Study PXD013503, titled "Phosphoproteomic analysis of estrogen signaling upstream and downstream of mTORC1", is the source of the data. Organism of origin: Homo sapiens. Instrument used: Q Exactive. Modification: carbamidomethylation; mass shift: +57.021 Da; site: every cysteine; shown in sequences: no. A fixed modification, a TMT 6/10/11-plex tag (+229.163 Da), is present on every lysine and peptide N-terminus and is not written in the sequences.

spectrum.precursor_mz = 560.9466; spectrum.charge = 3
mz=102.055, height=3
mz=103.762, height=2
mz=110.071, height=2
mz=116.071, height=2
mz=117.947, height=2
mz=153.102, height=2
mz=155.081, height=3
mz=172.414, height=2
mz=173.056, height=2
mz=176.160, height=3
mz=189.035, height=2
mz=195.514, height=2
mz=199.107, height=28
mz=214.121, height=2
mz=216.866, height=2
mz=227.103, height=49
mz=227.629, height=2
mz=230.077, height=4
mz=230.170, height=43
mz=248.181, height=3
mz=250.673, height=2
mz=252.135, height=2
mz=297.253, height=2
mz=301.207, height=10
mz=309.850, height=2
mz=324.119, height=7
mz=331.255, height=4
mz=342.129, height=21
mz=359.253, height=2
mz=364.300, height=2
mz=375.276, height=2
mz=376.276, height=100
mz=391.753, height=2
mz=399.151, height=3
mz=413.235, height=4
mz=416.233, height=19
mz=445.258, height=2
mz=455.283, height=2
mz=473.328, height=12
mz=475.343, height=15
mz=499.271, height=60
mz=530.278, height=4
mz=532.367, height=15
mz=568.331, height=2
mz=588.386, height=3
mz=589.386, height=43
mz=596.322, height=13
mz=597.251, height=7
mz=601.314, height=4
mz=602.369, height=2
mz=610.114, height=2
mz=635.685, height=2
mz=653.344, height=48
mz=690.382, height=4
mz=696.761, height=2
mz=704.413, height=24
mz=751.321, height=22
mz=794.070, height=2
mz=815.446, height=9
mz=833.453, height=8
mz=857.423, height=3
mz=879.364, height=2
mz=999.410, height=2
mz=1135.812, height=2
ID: ADT(+79.97)PGPEDGGVK
Confidence: 99%
PTMs: phosphorylation on T3
Molecular formula: C63[13C]8H116N15[15N]2O27P
Bond coverage: 10 of 11
Protein match: Histone-lysine N-methyltransferase 2D (KMT2D, O14686)
Protein positions: 1841-1852
Protein's organism: Homo sapiens
Residues whose order the peaks leave open: P4-G5
Peak annotations:
E immonium 102.055
internal PG 155.081
internal DG 173.056
internal PE-CO 199.107
internal GGV 214.121
internal PE 227.103
internal DGG 230.077
intact tag 230.170
internal PGP 252.135
b1 301.207
internal PED-H2O 324.119
internal PED 342.129
y1-NH3 359.253
y1 376.276
internal GPED 399.151
b2 416.233
y2 475.343
b3-H3PO4 499.271
y3 532.367
y4 589.386
b4-H3PO4 596.322
b3 597.251
b5-H3PO4 653.344
y5 704.413
b5 751.321
y6-H2O 815.446
y6 833.453